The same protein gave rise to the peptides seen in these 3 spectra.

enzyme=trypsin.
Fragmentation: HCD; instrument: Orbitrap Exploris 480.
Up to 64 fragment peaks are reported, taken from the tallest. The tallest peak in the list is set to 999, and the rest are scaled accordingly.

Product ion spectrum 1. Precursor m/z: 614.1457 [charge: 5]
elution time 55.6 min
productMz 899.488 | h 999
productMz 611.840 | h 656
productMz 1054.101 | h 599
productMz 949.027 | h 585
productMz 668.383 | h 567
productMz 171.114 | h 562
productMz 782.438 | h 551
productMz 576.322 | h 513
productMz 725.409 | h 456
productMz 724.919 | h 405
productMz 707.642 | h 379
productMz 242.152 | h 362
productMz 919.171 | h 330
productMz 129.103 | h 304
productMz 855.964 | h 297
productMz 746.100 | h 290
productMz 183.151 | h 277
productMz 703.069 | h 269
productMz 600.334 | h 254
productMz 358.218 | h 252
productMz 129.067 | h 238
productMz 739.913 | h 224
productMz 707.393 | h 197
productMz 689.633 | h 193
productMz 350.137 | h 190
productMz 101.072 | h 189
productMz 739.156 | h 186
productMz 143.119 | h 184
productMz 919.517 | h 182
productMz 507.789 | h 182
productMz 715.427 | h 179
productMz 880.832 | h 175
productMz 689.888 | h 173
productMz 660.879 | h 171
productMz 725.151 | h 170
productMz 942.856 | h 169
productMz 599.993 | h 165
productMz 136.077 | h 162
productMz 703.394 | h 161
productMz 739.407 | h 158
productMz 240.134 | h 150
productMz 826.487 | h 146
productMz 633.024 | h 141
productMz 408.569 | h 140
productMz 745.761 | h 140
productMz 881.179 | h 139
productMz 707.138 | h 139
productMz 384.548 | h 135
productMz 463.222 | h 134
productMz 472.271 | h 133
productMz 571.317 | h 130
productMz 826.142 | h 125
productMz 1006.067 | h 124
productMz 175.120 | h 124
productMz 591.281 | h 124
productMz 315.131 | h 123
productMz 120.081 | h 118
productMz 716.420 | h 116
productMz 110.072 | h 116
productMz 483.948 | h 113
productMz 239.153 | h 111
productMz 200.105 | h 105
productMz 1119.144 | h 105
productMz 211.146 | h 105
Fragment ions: 175.120 -> y1+ +R | 715.427 -> y6+ | 358.218 -> y6++ | 472.271 -> y8++ +LD | 507.789 -> y9++ +A | 576.322 -> y10++ +H | 384.548 -> y10+++ | 611.840 -> y11++ +A | 668.383 -> y12++ +L | 724.919 -> y13++ +L | 782.438 -> y14++ +D | 855.964 -> y15++ +F | 899.488 -> y16++ +S | 599.993 -> y16+++ | 949.027 -> y17++ +V | 633.024 -> y17+++ | 1054.101 -> y19++ +PI | 703.069 -> y19+++ | 745.761 -> y20+++ +K | 826.142 -> y22+++ +LQ | 171.114 -> b2+ +LG | 242.152 -> b3+ +A | 591.281 -> b6+ +ADY | 1119.144 -> b21++ | 716.420 -> y13-NH3++ | 143.119 -> a2+ | 129.067 -> GA internal | 183.151 -> PI-CO internal | 200.105 -> GAA internal | 211.146 -> PI internal | 315.131 -> GAAD internal | 350.137 -> ADY internal | 463.222 -> ADYL internal | 101.072 -> immonium Q | 110.072 -> immonium H | 120.081 -> immonium F | 136.077 -> immonium Y | 746.100 -> y20+++ iso1
ID: LGAADYLQKPIVSFDLLAHALDAALERR
P(correct): 0.99

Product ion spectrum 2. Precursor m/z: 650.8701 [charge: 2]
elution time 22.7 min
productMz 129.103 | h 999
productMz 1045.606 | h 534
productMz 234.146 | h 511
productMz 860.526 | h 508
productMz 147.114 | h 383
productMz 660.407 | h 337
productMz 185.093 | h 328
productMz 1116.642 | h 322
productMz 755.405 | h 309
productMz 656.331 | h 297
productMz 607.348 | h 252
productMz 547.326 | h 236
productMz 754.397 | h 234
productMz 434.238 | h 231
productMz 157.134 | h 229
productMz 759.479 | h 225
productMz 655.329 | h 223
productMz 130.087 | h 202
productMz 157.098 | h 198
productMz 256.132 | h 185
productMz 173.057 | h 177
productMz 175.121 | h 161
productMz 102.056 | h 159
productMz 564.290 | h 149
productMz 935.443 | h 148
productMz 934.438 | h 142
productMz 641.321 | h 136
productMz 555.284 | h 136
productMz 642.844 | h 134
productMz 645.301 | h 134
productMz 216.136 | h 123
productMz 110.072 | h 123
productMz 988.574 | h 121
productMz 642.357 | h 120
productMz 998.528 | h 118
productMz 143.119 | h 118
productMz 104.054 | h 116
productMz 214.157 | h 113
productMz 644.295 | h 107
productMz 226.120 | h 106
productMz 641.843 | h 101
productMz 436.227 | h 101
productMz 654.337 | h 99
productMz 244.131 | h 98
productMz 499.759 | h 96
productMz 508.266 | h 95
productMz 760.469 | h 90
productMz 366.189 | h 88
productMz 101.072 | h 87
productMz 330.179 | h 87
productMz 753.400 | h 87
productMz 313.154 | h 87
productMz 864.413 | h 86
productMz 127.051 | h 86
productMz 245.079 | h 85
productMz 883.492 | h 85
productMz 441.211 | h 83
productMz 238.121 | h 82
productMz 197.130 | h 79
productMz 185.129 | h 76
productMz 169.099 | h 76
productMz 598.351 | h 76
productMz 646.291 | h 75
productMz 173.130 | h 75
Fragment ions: 175.121 -> y1+ +R | 434.238 -> y4+ +ATS | 547.326 -> y5+ +L | 660.407 -> y6+ +L | 759.479 -> y7+ +V | 860.526 -> y8+ +T | 988.574 -> y9+ +Q | 1045.606 -> y10+ +G | 1116.642 -> y11+ +A | 607.348 -> y12++ +P | 185.093 -> b2+ +SP | 256.132 -> b3+ +A | 313.154 -> b4+ +G | 441.211 -> b5+ +Q | 641.321 -> b7+ +TV | 598.351 -> y12-H2O++ | 238.121 -> b3-H2O+ | 157.098 -> a2+ | 642.357 -> precursor-NH3++ | 226.120 -> PAG internal | 101.072 -> immonium Q
ID: SPAGQTVLLATSR
P(correct): 0.99

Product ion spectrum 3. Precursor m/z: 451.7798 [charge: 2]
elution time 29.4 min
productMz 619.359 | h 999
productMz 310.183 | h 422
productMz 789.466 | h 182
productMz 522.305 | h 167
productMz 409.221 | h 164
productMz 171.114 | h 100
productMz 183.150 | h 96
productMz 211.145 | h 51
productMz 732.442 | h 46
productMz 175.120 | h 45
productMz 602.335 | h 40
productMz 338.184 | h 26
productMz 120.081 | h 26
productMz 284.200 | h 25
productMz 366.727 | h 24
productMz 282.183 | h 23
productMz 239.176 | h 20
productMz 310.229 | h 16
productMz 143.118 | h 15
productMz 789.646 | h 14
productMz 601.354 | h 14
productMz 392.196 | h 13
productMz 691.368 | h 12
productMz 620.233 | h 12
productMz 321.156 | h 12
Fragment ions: 175.120 -> y1+ +R | 338.184 -> y2+ +Y | 409.221 -> y3+ +A | 522.305 -> y4+ +L | 619.359 -> y5+ +P | 310.183 -> y5++ | 732.442 -> y6+ +L | 366.727 -> y6++ | 789.466 -> y7+ +G | 171.114 -> b2+ +LG | 284.200 -> b3+ +L | 321.156 -> y2-NH3+ | 392.196 -> y3-NH3+ | 602.335 -> y5-NH3+ | 143.118 -> a2+ | 183.150 -> LP-CO internal | 211.145 -> LP internal | 282.183 -> PLA internal
ID: LGLPLAYR
P(correct): 0.99

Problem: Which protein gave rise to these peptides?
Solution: histidine kinase (C3Y92_04550, A0A4P6HKX0, Solidesulfovibrio carbinolicus).

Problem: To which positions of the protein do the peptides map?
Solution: LGAADYLQKPIVSFDLLAHALDAALERR (98-125), SPAGQTVLLATSR (394-406), LGLPLAYR (440-447).

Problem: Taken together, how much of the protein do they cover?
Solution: They account for 49 of the protein's 513 residues (10%).